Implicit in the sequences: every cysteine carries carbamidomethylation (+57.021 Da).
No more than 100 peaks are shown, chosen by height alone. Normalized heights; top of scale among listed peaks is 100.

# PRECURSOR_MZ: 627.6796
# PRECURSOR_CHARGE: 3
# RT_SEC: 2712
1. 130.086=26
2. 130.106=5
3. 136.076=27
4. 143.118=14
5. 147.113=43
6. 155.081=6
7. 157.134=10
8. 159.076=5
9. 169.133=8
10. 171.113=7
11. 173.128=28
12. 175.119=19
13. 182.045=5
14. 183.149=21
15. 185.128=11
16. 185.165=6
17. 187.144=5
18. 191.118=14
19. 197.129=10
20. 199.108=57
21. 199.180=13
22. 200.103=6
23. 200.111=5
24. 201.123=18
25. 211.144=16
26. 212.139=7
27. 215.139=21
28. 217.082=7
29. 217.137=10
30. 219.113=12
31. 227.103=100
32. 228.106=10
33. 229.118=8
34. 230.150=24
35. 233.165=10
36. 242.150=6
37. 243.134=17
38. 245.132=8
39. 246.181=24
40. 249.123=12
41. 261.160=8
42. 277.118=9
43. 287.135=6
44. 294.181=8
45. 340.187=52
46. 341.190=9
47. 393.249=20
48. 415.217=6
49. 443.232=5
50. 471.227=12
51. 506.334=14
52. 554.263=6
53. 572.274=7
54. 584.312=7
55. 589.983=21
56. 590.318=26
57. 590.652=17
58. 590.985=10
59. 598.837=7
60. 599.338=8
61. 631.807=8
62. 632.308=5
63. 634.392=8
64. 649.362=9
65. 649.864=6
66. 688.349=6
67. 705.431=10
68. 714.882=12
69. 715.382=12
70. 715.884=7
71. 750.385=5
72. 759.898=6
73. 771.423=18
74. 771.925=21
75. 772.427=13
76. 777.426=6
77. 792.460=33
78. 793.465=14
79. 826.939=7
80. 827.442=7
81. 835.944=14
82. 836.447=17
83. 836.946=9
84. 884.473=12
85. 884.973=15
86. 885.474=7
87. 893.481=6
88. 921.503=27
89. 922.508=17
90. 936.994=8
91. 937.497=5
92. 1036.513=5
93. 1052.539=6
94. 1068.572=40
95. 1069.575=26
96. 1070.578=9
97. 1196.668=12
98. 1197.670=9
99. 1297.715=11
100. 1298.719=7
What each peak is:
147.113 y1 +K
246.181 y2 +V
393.249 y3 +F
197.129 y3(2+)
506.334 y4 +L
634.392 y5 +Q
705.431 y6 +A
792.460 y7 +S
921.503 y8 +E
1068.572 y9 +F
1196.668 y10 +K
598.837 y10(2+)
1297.715 y11 +T
649.362 y11(2+)
714.882 y12(2+) +M
771.423 y13(2+) +I
835.944 y14(2+) +E
884.473 y15(2+) +P
589.983 y15(3+)
211.144 b2 +IP
340.187 b3 +E
584.312 b5 +IM
688.349 b12(2+)
130.086 y1-NH3
590.318 y10-NH3(2+)
826.939 y14-H2O(2+)
183.149 a2
287.135 internal-SAQ
471.227 internal-PEIM
572.274 internal-PEIMT
341.190 b3 iso1
599.338 y10(2+) iso1
649.864 y11(2+) iso1
715.382 y12(2+) iso1
715.884 y12(2+) iso2
771.925 y13(2+) iso1
772.427 y13(2+) iso2
793.465 y7 iso1
827.442 y14-H2O(2+) iso1
836.447 y14(2+) iso1
836.946 y14(2+) iso2
884.973 y15(2+) iso1
885.474 y15(2+) iso2
922.508 y8 iso1
1069.575 y9 iso1
1070.578 y9 iso2
1197.670 y10 iso1
1298.719 y11 iso1
Proposed peptides:
#1 IPEIMTKFESAQLFVK, probability 99%
PTMs: none
Formula: C88H141N19O24S
Bonds covered: 15 of 15
Protein: Membrane protein (VSAL_II1088, B6EPX8)
Location: 39-54
Organism: Aliivibrio salmonicida
Order not fixed by the main ion series: none

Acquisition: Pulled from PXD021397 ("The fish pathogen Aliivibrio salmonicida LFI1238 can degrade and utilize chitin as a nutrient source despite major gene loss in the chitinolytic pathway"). The sample under study is from Aliivibrio salmonicida LFI1238. Experimental condition: strain: LFI1238; medium: minimal medium with 1% beta-chitin as sole carbon source; time: mid-exponential phase. Cleavage enzyme: trypsin. Peptides were fragmented with HCD and the spectra were recorded on Q Exactive.